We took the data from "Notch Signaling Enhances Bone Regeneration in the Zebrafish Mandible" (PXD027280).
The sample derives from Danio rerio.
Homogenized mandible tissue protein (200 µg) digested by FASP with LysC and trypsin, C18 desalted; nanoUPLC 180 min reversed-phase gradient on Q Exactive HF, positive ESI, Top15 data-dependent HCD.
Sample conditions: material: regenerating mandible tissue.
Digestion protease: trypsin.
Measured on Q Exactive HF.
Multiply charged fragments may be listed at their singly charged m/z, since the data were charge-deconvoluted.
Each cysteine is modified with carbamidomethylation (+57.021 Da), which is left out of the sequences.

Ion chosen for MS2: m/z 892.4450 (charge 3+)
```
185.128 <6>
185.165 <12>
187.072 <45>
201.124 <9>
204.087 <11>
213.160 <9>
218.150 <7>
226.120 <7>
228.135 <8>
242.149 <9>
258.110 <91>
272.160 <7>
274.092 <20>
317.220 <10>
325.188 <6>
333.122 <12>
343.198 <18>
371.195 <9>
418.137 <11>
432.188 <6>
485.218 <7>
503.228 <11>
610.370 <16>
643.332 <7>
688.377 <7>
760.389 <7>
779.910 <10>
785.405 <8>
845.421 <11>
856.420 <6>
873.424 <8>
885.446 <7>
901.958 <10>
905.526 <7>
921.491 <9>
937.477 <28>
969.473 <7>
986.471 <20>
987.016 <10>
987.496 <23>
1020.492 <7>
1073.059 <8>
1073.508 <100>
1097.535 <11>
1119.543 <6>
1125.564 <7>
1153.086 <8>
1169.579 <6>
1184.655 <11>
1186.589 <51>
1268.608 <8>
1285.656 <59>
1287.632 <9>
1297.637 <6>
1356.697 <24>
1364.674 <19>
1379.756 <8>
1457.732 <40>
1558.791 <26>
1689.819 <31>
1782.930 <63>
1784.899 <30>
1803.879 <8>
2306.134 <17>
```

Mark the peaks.
1073.508 is y10 | 258.110 is b3 | 1285.656 is y12 | 1186.589 is y11 | 187.072 is b2 | 1457.732 is y14 | 1689.819 is y16 | 1784.899 is y17-H2O | 937.477 is y18(2+) | 1558.791 is y15 | 1356.697 is y13 | 986.471 is y9 | 343.198 is a4 | 610.370 is y6 | 333.122 is int CTA | 185.165 is int VI-CO | 845.421 is y16(2+) | 901.958 is y17(2+) | 317.220 is y3 | 779.910 is y15(2+) | 987.016 is y19(2+) | 242.149 is int AVA | 201.124 is y2-NH3 | 371.195 is b4 | 213.160 is int VI | 1153.086 is y22(2+) | 1268.608 is y12-NH3 | 1073.059 is y21(2+) | 873.424 is b9 | 218.150 is y2 | 485.218 is y9-NH3(2+) | 272.160 is int TAV | 643.332 is y12(2+) | 1169.579 is y11-NH3 | 185.128 is int AI

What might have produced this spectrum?
#1 GEAICTAVALMTTAVISTCDHGVVAK 99%